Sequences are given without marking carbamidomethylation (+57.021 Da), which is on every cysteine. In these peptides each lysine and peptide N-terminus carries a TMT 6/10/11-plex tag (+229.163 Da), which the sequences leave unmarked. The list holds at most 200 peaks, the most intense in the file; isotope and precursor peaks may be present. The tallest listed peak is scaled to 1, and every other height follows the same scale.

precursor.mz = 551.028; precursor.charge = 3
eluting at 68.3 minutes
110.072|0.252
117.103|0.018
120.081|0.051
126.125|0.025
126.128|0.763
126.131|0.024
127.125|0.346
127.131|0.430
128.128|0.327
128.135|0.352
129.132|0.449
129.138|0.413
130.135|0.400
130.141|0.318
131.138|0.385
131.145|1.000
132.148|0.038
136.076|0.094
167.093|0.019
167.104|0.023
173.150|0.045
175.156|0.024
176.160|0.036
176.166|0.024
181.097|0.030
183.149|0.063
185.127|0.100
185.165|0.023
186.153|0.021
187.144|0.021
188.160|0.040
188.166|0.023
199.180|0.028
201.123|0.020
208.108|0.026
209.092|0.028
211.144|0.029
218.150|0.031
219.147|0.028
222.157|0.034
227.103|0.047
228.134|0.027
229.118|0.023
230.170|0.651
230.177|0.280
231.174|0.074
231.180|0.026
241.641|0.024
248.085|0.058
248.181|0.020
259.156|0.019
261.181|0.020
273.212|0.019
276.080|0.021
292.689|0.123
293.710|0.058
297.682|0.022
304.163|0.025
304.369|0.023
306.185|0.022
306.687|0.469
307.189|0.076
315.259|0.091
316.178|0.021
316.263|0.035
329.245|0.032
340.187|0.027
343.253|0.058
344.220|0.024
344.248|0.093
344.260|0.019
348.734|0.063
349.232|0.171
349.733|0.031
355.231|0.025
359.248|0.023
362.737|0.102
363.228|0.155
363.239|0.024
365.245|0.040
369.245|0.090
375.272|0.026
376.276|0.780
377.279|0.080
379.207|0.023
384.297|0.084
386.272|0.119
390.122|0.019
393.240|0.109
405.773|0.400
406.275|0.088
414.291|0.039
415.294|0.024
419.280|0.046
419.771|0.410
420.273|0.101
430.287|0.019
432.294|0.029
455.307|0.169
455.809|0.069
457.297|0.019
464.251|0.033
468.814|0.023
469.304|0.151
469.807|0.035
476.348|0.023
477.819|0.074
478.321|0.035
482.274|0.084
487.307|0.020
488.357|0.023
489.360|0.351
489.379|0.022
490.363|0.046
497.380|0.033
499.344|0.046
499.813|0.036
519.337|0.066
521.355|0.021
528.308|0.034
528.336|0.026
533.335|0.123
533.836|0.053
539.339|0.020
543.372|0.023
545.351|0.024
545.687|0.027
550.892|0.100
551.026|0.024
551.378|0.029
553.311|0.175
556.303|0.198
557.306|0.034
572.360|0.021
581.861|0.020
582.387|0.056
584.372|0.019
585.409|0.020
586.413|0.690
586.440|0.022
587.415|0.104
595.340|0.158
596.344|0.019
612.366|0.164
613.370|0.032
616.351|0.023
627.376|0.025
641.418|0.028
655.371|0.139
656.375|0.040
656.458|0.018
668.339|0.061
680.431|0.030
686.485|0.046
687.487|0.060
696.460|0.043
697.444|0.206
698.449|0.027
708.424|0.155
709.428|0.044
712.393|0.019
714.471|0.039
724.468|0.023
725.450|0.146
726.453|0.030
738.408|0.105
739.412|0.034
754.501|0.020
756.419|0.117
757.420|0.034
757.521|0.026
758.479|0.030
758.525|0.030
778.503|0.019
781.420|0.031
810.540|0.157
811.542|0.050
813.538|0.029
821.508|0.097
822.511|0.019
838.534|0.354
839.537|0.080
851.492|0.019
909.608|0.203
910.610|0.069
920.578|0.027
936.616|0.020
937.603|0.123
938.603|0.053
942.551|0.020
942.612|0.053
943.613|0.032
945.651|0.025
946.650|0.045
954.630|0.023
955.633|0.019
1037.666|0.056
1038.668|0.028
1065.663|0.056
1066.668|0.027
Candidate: RPEILVQPLK
Match probability: 99%
Could also be: none found
Calculated monoisotopic mass: 1650.0598 Da | Bonds covered: 8 of 9 | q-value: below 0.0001 | From protein: MAGUK p55 subfamily member 7 (MPP7, Q5T2T1) | Taxon: Homo sapiens | Precursor neutral mass: 1650.062 Da
Fragment ions: reporter at 126.125, reporter at 126.128, reporter at 126.131, reporter at 127.125, reporter at 127.131, reporter at 128.128, reporter at 128.135, reporter at 129.132, reporter at 129.138, reporter at 130.135, reporter at 130.141, reporter at 131.138, reporter at 131.145, reporter 13C at 132.148, internal-PL-CO at 183.149, internal-PE-H2O at 209.092, internal-PL at 211.144, internal-PE at 227.103, internal-VQ at 228.134, tag ion at 230.170, tag ion 13C at 231.174, y3++ at 293.710, b3-H2O++ at 297.682, b3++ at 306.687, b3++ 13C at 307.189, internal-PEI at 340.187, y1-NH3 at 359.248, b4++ at 363.228, y1 at 376.276, y1 13C at 377.279, b1 at 386.272, b5++ at 419.771, b5++ 13C at 420.273, b6++ at 469.304, b6++ 13C at 469.807, y2 at 489.360, y2 13C at 490.363, b7++ at 533.335, b7++ 13C at 533.836, parent-NH3+++ at 545.351, parent-NH3+++ 13C at 545.687, parent+++ at 551.026, b8++ at 581.861, a3 at 584.372, y3 at 586.413, y3 13C at 587.415, b3-NH3 at 595.340, b3-NH3 13C at 596.344, b3 at 612.366, b3 13C at 613.370, y4-H2O at 696.460, y4-NH3 at 697.444, y4-NH3 13C at 698.449, b4-NH3 at 708.424, b4-NH3 13C at 709.428, y4 at 714.471, b4 at 725.450, b4 13C at 726.453, a5 at 810.540, a5 13C at 811.542, y5 at 813.538, b5-NH3 at 821.508, b5-NH3 13C at 822.511, b5 at 838.534, b5 13C at 839.537, a6 at 909.608, a6 13C at 910.610, b6-NH3 at 920.578, b6 at 937.603, b6 13C at 938.603, a7 at 1037.666, a7 13C at 1038.668, b7 at 1065.663, b7 13C at 1066.668

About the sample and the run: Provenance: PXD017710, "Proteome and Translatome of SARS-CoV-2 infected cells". Derived from Homo sapiens. Experimental condition: run type: fraction series; material: cells; fraction: 7. Digestion of the proteins employed trypsin. The peptide ions were fragmented by HCD; the mass spectrometer was Q Exactive HF.